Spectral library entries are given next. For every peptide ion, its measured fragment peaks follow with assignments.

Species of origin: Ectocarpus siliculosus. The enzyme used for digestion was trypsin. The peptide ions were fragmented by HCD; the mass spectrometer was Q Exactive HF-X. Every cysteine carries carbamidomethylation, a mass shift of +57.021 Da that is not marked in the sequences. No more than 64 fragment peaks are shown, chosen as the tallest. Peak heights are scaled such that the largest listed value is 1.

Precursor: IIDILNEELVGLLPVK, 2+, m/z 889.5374
129.103 / 0.639 (y1-H2O)
130.066 / 0.138
130.087 / 0.150 (y1-NH3)
136.062 / 0.344
136.076 / 0.771
147.059 / 0.136
147.113 / 0.261 (y1)
152.057 / 0.278
159.079 / 0.149
159.092 / 0.580
173.130 / 0.147
175.120 / 0.378
183.112 / 0.143
185.165 / 0.137
197.129 / 0.151
199.181 / 0.540 (a2)
200.142 / 0.137
201.124 / 0.249
202.107 / 0.131
203.085 / 0.195
203.122 / 0.293
215.140 / 0.143
227.176 / 0.453 (b2)
229.120 / 0.266
231.117 / 0.282
239.095 / 0.185
244.166 / 0.166
302.268 / 0.691
342.202 / 1.000 (b3)
343.238 / 0.633 (y3)
355.072 / 0.348
359.030 / 0.340
378.180 / 0.134
427.292 / 0.258 (a4)
455.287 / 0.352 (b4)
456.319 / 0.245 (y4)
610.296 / 0.305
626.424 / 0.283 (y6)
637.308 / 0.143
730.352 / 0.285
731.342 / 0.147
785.910 / 0.131
796.375 / 0.239
844.421 / 0.138
861.397 / 0.153
868.436 / 0.197
895.414 / 0.156
925.404 / 0.150
968.034 / 0.149
993.489 / 0.150
1024.483 / 0.179
1039.480 / 0.219
1096.648 / 0.211 (y10)
1115.573 / 0.158
1154.496 / 0.209
1155.485 / 0.217
1210.709 / 0.519 (y11)
1266.659 / 0.174
1284.583 / 0.175
1317.545 / 0.317
1318.555 / 0.387
1323.772 / 0.322 (y12)
1504.625 / 0.177
1551.886 / 0.171 (y14)
How sure: 0.99

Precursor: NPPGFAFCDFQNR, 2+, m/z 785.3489
110.072 / 0.145
120.081 / 0.900 (Imm-F)
123.117 / 0.090
129.103 / 0.479
130.086 / 0.091
133.043 / 0.198 (Imm-C(cam))
136.076 / 0.445
147.113 / 0.152
155.082 / 0.269 (internal PG)
159.092 / 0.089
171.113 / 0.090
175.119 / 0.286 (y1)
184.108 / 0.639 (a2)
212.103 / 0.261 (b2)
215.068 / 0.120
215.140 / 0.109
216.041 / 0.094
216.099 / 0.116
219.149 / 0.519
233.129 / 0.094
234.145 / 0.105
243.134 / 0.088
247.144 / 0.182
250.120 / 0.124
254.162 / 0.125
284.123 / 0.115
289.096 / 0.097
291.145 / 0.130 (b3-H2O)
292.129 / 0.135 (b3-NH3)
302.151 / 0.186 (internal PGF)
307.141 / 0.144
309.156 / 0.093 (b3)
330.141 / 0.104
373.187 / 0.106 (internal PGFA)
528.155 / 0.088
564.292 / 0.325 (y4)
585.366 / 0.132
679.317 / 0.132 (y5)
679.802 / 0.323 (y11++)
680.305 / 0.396 (y11++ isotope)
691.214 / 0.109
723.318 / 0.087
727.344 / 0.369
728.329 / 1.000 (y12++)
753.703 / 0.105
768.320 / 0.290
839.346 / 0.271 (y6)
840.366 / 0.087
918.416 / 0.113
937.353 / 0.110
986.416 / 0.400 (y7)
988.466 / 0.290
1038.402 / 0.120
1039.408 / 0.175
1040.407 / 0.178
1057.452 / 0.382 (y8)
1071.530 / 0.134
1101.544 / 0.101
1168.460 / 0.172
1204.526 / 0.123 (y9)
1261.542 / 0.286 (y10)
1328.495 / 0.143
1358.596 / 0.905 (y11)
1504.689 / 0.113
How sure: 0.99

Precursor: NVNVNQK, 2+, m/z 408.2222
66.923 / 0.016
70.030 / 0.026
70.066 / 0.026
72.082 / 0.235 (Imm-V)
84.082 / 0.047 (Imm-K-NH3)
86.097 / 0.025
87.056 / 0.115 (a1)
88.040 / 0.421
101.072 / 0.018 (Imm-Q)
115.051 / 0.019
127.087 / 0.080
129.103 / 0.117 (y1-H2O)
130.087 / 0.030 (y1-NH3)
132.077 / 0.017
141.102 / 0.127
147.113 / 0.100 (y1)
169.097 / 0.194
175.119 / 0.017
177.070 / 0.016
181.060 / 0.016
186.124 / 1.000 (a2)
197.092 / 0.046 (b2-NH3)
204.098 / 0.024
214.119 / 0.241 (b2)
215.509 / 0.050
226.083 / 0.019
234.124 / 0.024
240.134 / 0.026
242.114 / 0.023
243.108 / 0.055 (internal NQ)
252.100 / 0.017
257.161 / 0.035 (y2-H2O)
258.145 / 0.062 (y2-NH3)
275.172 / 0.071 (y2)
285.666 / 0.025
294.109 / 0.033
294.182 / 0.024
302.281 / 0.024
311.135 / 0.015 (b3-NH3)
323.173 / 0.021
328.163 / 0.049 (b3)
345.188 / 0.019
351.181 / 0.047
351.687 / 0.025
354.178 / 0.025
355.161 / 0.049
356.194 / 0.023
359.685 / 0.023
372.188 / 0.067 (y3-NH3)
376.750 / 0.023
386.241 / 0.018
386.875 / 0.015
389.214 / 0.157 (y3)
391.201 / 0.051
399.202 / 0.016
456.222 / 0.023 (internal NVNQ)
488.283 / 0.092 (y4)
498.266 / 0.019
499.257 / 0.015
568.278 / 0.018
585.301 / 0.055 (y5-NH3)
602.326 / 0.255 (y5)
711.379 / 0.086
712.373 / 0.034
How sure: 0.99

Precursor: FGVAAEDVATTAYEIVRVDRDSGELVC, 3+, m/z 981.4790
205.097 / 0.435 (b2)
228.134 / 0.131 (internal GVA)
231.112 / 0.033
259.143 / 0.125
263.138 / 0.066
272.125 / 0.032 (internal AAE)
276.137 / 0.054
276.173 / 0.044 (a3)
278.117 / 0.035 (y2)
299.170 / 0.100 (internal GVAA)
302.266 / 0.037
304.165 / 0.542 (b3)
316.113 / 0.032 (internal AED)
330.180 / 0.124
347.173 / 0.120
347.211 / 0.107
375.202 / 0.197 (b4)
387.146 / 0.064
401.218 / 0.083
418.244 / 0.154 (a5)
428.216 / 0.037
446.238 / 0.092 (b5)
476.209 / 0.033
486.218 / 0.066
547.287 / 0.059 (a6)
575.281 / 0.064 (b6)
672.300 / 0.036 (b7-H2O)
690.309 / 0.095 (b7)
759.388 / 0.035 (y13++)
761.368 / 0.034
905.449 / 0.048 (y15++)
917.448 / 0.038
935.424 / 0.145 (y8)
940.963 / 0.078 (y16++)
952.976 / 0.049
975.477 / 0.035 (parent-H2O+++)
976.153 / 0.035
988.499 / 0.078
991.485 / 0.176 (y17++)
1042.007 / 0.383 (y18++)
1069.019 / 0.038 (y19-NH3++)
1077.526 / 0.917 (y19++)
1118.097 / 0.073
1127.066 / 0.458 (y20++)
1160.077 / 0.038
1184.582 / 0.759 (y21++)
1186.535 / 0.037
1195.607 / 0.036
1196.088 / 0.036
1231.615 / 0.058
1232.100 / 0.034
1240.094 / 0.105 (y22-H2O++)
1241.577 / 0.050
1249.094 / 0.921 (y22++)
1251.083 / 0.038
1266.605 / 0.037
1275.608 / 0.039 (y23-H2O++)
1284.611 / 1.000 (y23++)
1311.125 / 0.056 (y24-H2O++)
1320.131 / 0.872 (y24++)
1322.113 / 0.054
1369.671 / 0.063 (y25++)
1383.186 / 0.044
1398.187 / 0.078 (y26++)
How sure: 0.99

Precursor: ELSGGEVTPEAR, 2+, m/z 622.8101
86.097 / 0.401 (Imm-L/I)
102.055 / 0.122 (a1)
110.072 / 0.145
120.081 / 0.200
129.103 / 0.675
130.087 / 0.145
131.082 / 0.102
136.076 / 0.099
145.061 / 0.061 (internal SG)
147.113 / 0.376
159.077 / 0.110 (internal GE-CO)
175.119 / 0.288 (y1)
178.054 / 0.119
187.073 / 0.127 (internal GE)
197.129 / 0.187
201.124 / 0.090 (internal LS)
202.082 / 0.070 (internal SGG)
210.026 / 0.225
212.103 / 0.068
215.140 / 1.000 (a2)
218.151 / 0.109
225.123 / 0.134 (b2-H2O)
230.150 / 0.066
243.134 / 0.233 (b2)
244.094 / 0.110 (internal GGE)
246.157 / 0.286 (y2)
248.161 / 0.257
263.103 / 0.110
267.116 / 0.242
294.146 / 0.065
312.158 / 0.124 (b3-H2O)
331.125 / 0.207 (internal SGGE)
351.168 / 0.068
361.246 / 0.218
369.177 / 0.100 (b4-H2O)
376.189 / 0.118
426.199 / 0.149 (b5-H2O)
455.224 / 0.065 (y4-NH3)
460.746 / 0.066
472.253 / 0.529 (y4)
477.240 / 0.103
509.273 / 0.506
529.271 / 0.068
532.261 / 0.080
549.290 / 0.210 (y11-H2O++)
559.286 / 0.067
573.302 / 0.525 (y5)
591.343 / 0.436
605.334 / 0.062
672.370 / 0.449 (y6)
735.214 / 0.064
801.412 / 0.135 (y7)
858.438 / 0.195 (y8)
884.462 / 0.068
904.480 / 0.068
915.295 / 0.075
915.482 / 0.277
916.473 / 0.157
1002.488 / 0.660 (y10)
1017.531 / 0.087
1022.318 / 0.065
1028.405 / 0.109
1099.442 / 0.082
1115.574 / 0.062 (y11)
How sure: 0.99